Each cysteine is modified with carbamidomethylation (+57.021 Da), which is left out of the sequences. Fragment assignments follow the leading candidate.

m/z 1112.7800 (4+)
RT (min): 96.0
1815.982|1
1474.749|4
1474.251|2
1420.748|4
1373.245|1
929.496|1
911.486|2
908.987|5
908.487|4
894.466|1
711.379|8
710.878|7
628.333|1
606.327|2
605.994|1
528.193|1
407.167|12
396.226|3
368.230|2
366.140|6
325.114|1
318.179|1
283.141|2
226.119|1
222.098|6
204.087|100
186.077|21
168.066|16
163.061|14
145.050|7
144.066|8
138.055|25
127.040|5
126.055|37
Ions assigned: nothing assigned
Best match: unassigned
Neutral mass: 4447.091 Da

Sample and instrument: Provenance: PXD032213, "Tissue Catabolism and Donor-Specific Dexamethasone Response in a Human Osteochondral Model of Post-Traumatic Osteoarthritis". Sample from Homo sapiens. Sample conditions: material: articular cartilage; clinical group: normal (Collins grade 0-1); treatment: no treatment; time: 21 days culture; medium: low-glucose phenol red-free DMEM. Proteolytic enzyme: trypsin. Instrument: Q Exactive HF-X (fragmentation by HCD).